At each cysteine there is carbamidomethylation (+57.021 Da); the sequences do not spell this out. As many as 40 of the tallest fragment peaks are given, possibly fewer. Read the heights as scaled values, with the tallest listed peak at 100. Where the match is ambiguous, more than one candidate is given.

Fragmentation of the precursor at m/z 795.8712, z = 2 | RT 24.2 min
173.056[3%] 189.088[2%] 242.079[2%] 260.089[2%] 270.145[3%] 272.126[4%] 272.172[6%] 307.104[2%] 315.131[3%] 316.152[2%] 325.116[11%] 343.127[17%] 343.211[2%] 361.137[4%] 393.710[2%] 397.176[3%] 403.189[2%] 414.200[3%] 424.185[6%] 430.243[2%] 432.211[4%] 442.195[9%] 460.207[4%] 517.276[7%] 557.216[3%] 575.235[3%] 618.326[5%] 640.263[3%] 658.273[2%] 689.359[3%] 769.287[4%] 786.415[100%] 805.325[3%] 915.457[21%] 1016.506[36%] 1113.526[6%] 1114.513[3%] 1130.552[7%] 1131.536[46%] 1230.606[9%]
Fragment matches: 272.172 = y2, 343.211 = y3, 430.243 = y4, 517.276 = y5, 618.326 = y6, 689.359 = y7, 786.415 = y8, 393.710 = y8^2, 915.457 = y9, 1016.506 = y10, 1131.536 = y11, 1230.606 = y12, 173.056 = b2, 260.089 = b3, 361.137 = b4, 460.207 = b5, 575.235 = b6, 805.325 = b8, 1113.526 = y11-H2O, 1114.513 = y11-NH3, 242.079 = b3-H2O, 343.127 = b4-H2O, 442.195 = b5-H2O, 658.273 = b7-H2O, 432.211 = a5, 189.088 = internal ST, 270.145 = internal PAT, 316.152 = internal TVN(deam)
Proposed peptide: GDSTVN(deam)TEPATSSAPR (confidence 99%)
Elemental formula: C63H103N19O29; Theoretical neutral mass: 1589.7169 Da; Precursor mass error: +6.9 ppm; From protein: Sodium/hydrogen exchanger 6 (SLC9A6, Q92581); Taxon: Homo sapiens; Neutral mass: 1589.728 Da; Residues whose order the peaks leave open: G1-D2, P15-R16

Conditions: Sample: Homo sapiens. Ion dissociation was performed by HCD.